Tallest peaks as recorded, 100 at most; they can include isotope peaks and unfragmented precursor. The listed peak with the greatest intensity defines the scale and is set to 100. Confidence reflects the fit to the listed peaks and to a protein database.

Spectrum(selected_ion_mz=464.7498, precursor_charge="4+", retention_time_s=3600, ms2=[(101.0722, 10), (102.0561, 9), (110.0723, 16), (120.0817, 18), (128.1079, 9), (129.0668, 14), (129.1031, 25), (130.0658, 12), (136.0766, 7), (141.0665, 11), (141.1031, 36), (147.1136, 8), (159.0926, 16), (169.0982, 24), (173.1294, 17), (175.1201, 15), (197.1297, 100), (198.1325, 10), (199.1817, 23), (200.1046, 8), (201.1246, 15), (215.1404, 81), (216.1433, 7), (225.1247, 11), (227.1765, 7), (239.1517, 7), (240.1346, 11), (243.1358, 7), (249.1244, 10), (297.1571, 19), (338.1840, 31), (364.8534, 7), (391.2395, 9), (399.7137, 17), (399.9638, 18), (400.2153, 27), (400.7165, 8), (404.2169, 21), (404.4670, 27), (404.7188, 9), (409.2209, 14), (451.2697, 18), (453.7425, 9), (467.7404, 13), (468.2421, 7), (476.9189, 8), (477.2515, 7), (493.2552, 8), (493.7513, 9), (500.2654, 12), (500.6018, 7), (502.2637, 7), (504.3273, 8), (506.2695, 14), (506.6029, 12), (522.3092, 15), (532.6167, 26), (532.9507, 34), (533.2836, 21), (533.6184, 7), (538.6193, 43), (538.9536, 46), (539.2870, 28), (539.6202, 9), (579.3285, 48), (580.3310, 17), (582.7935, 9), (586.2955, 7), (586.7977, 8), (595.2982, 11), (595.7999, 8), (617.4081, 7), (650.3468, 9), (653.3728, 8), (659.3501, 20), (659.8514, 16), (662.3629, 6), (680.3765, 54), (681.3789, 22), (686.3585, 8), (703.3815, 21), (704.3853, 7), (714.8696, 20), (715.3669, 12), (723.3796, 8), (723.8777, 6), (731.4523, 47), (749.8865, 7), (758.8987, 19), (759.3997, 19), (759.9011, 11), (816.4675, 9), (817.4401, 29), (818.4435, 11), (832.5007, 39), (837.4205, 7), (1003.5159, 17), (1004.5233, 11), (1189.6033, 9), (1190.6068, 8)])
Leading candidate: ELPAQKWWHTGALYR, 99%
Modifications: none
Theoretical neutral mass: 1854.9529 Da
Precursor error: +9.2 ppm
Taxon: Homo sapiens
Measured neutral mass: 1854.970 Da
Order taken from the database: E1-L2
Fragment assignments:
a2 215.1404
y6 680.3765
y5 579.3285
y13^3+ M+1 538.9536
y13^3+ 538.6193
int(PA-CO) 141.1031
y2 338.1840
y7 817.4401
y13^3+ M+2 539.2870
y13^4+ M+1 404.4670
y7-H2O^2+ 400.2153
int(PA) 169.0982
y6 M+1 681.3789
y13^4+ 404.2169
y11-NH3^2+ 714.8696
y10^2+ 659.3501
y12^2+ 758.8987
int(PAQ) 297.1571
y12^2+ M+1 759.3997
y3 451.2697
y8 1003.5159
y5 M+1 580.3310
immonium W 159.0926
y10^2+ M+1 659.8514
immonium H 110.0723
y4 522.3092
y1 175.1201
int(GA) 129.0668
y7^2+ 409.2209
y12^3+ 506.2695
y11-NH3^2+ M+1 715.3669
y12^3+ M+1 506.6029
b2-H2O 225.1247
y8 M+1 1004.5233
y7 M+1 818.4435
y12^2+ M+2 759.9011
y9^2+ 595.2982
immonium Q 101.0722
y13^3+ M+3 539.6202
y13^4+ M+2 404.7188
y9 1189.6033
y8-NH3^2+ 493.7513
a1 102.0561
int(AQ) 200.1046
y8-H2O^2+ 493.2552
y9-H2O^2+ M+1 586.7977
y7-H2O^2+ M+1 400.7165
y11^2+ 723.3796
y9 M+1 1190.6068
y9^2+ M+1 595.7999
y8^2+ 502.2637
immonium Y 136.0766
b2 243.1358
y9-H2O^2+ 586.2955
a2 M+1 216.1433
y12-H2O^2+ 749.8865
y6-H2O 662.3629
y11^2+ M+1 723.8777

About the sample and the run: Sample organism: Homo sapiens. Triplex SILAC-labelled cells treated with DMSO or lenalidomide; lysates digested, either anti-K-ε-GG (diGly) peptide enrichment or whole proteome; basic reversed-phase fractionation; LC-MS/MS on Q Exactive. Recorded for this sample: extract: whole proteome; method: triplex SILAC (light/medium/heavy), basic reversed-phase fractionation, Q Exactive; silac mix: light DMSO, medium lenalidomide 1 uM, heavy lenalidomide 10 uM; fraction: 22. Cleavage enzyme: trypsin. Dissociation method: HCD.